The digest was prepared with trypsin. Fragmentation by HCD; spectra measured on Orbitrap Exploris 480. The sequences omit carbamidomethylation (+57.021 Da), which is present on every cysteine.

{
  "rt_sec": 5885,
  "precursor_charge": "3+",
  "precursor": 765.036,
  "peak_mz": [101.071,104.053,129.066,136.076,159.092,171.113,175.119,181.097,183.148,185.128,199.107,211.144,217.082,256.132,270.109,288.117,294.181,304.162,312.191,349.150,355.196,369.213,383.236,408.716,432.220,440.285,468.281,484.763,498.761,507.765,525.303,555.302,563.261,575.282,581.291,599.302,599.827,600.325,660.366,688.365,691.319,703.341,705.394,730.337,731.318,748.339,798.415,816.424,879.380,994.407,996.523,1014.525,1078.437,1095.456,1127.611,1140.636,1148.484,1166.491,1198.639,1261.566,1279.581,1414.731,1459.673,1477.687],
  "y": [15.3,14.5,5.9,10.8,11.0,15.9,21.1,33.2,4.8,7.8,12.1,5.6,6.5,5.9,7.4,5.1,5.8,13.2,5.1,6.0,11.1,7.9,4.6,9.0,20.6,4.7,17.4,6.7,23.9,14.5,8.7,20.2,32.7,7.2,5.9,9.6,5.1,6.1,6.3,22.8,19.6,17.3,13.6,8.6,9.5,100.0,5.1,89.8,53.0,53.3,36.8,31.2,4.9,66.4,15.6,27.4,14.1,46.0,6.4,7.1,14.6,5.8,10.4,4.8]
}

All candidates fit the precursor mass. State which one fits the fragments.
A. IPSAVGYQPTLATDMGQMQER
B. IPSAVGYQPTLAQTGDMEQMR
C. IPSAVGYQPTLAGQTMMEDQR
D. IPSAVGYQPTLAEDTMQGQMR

A, sequence IPSAVGYQPTLATDMGQMQER. Matched fragment ions of the b and y series: 22 for A, 15 for B, 14 for C and 14 for D.

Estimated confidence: 98%
Ion assignments: 101.071 = immonium Q, 104.053 = immonium M, 136.076 = immonium Y, 171.113 = int(AV), 175.119 = y1+, 181.097 = int(PT-H2O), 183.148 = a2+, 185.128 = int(LA), 199.107 = int(PT), 211.144 = b2+, 217.082 = int(TD), 270.109 = int(ATD-H2O), 288.117 = int(ATD), 294.181 = int(PTL-H2O), 304.162 = y2+, 312.191 = int(PTL), 349.150 = int(GYQ), 355.196 = int(PSAV), 369.213 = b4+, 432.220 = y3+, 440.285 = a5+, 468.281 = b5+, 525.303 = b6+, 563.261 = y4+, 575.282 = int(PSAVGY), 599.302 = int(PTLATD), 688.365 = b7+, 691.319 = y5+, 731.318 = y6-NH3+, 748.339 = y6+, 798.415 = b8-H2O+, 816.424 = b8+, 879.380 = y7+, 994.407 = y8+, 996.523 = b10-H2O+, 1014.525 = b10+, 1078.437 = y9-NH3+, 1095.456 = y9+, 1127.611 = b11+, 1148.484 = y10-H2O+, 1166.491 = y10+, 1198.639 = b12+, 1261.566 = y11-H2O+, 1279.581 = y11+, 1414.731 = b14+, 1459.673 = y13-H2O+, 1477.687 = y13+